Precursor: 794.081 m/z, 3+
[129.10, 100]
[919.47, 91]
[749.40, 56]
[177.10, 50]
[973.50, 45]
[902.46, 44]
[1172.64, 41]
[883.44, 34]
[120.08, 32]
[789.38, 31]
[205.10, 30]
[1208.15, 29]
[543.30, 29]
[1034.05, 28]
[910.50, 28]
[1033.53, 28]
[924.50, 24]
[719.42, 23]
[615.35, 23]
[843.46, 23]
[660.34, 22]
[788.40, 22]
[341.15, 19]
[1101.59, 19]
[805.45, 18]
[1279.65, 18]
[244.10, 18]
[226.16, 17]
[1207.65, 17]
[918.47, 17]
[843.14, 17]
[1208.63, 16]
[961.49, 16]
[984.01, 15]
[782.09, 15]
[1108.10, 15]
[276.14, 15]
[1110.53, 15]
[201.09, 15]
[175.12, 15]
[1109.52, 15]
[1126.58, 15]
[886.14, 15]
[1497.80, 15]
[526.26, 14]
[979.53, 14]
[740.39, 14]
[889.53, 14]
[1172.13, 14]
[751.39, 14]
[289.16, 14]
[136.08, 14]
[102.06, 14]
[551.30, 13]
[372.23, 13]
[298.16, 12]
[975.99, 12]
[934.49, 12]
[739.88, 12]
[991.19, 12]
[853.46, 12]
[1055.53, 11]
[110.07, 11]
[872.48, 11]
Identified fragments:
- y1, 175.12
- y2, 289.16
- y5, 660.34
- y6, 789.38
- y7, 902.46
- y8, 973.50
- y9, 1101.59
- y9^2, 551.30
- y10, 1172.64
- y13, 1497.80
- y13^2, 749.40
- y16^2, 919.47
- y17^2, 984.01
- y18^2, 1033.53
- y19^2, 1126.58
- b4, 543.30
- b7, 883.44
- b9, 1109.52
- b11, 1279.65
- y13-H2O^2, 740.39
- b2-NH3, 298.16
- b6-NH3, 751.39
- precursor-NH3^3, 788.40
- int QD, 244.10
- int PQD, 341.15
- imm(E), 102.06
Interpretation: KWVEPQDPEVAKAIELEENR
Confidence: 99%
Mods: none
Calculated monoisotopic mass: 2379.2070 Da
Intensity explained: 46%
Bonds covered: 14 of 19
Protein: Serine hydroxymethyltransferase (glyA, A0A8S0W6D0)
Protein positions: 6-25
Organism: Acididesulfobacillus acetoxydans
Precursor neutral mass: 2379.221 Da
Residues whose order the peaks leave open: P5-D7, P8-E9, L16-E18
Another precursor seems to contribute: GFAENELAEQELSERELPKNGLPLHGPAK/4 at m/z 794.17, with b2 205.10, b3 276.14, y4 372.23, y7 719.42, y9 889.53

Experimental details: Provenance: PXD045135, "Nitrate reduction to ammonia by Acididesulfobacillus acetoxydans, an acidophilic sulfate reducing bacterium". This one is from Acididesulfobacillus acetoxydans. Recorded for this sample: strain: DSM 29876; material: cells; medium: anoxic basal medium with glycerol and yeast extract; time: mid-exponential phase; treatment: nitrate as electron acceptor (20 mM nitrate). Proteins were subjected to digestion with trypsin. Setup: Orbitrap Exploris 480, HCD.